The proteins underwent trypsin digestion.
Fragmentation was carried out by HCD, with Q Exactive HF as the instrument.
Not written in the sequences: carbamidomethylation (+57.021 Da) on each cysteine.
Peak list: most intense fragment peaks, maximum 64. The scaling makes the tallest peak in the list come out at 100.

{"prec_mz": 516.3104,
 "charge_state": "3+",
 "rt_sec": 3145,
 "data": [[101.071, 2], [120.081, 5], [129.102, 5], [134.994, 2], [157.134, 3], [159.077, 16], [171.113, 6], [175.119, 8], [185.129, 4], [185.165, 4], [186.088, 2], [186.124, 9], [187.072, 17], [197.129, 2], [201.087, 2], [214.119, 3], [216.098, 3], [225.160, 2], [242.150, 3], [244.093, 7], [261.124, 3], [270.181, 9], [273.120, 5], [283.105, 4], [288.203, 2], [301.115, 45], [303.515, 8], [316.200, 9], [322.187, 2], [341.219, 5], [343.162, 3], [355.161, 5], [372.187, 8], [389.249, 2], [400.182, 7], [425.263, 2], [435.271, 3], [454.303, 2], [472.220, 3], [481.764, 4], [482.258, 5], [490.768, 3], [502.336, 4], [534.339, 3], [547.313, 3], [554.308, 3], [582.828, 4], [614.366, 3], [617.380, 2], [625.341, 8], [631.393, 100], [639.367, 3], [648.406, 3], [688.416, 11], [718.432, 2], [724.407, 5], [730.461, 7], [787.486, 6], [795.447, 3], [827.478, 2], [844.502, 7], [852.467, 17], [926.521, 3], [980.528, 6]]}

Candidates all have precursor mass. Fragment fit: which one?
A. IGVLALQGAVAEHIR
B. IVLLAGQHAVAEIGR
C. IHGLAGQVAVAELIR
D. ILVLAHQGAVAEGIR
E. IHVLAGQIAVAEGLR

Answer: A
Match counts for b and y ions: 16 for A, 4 for B, 2 for C, 2 for D and 3 for E.

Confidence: high
Ion assignments: imm. Q (101.071), b2 (171.113), y1 (175.119), AVA internal (242.150), b3 (270.181), y2 (288.203), GVLA internal (341.219), y3 (425.263), b5 (454.303), y9-H2O++ (481.764), y9-NH3++ (482.258), y9++ (490.768), y10++ (547.313), y4 (554.308), y11++ (582.828), y5 (625.341), y12++ (639.367), y6 (724.407), y7 (795.447), y8 (852.467), y9 (980.528)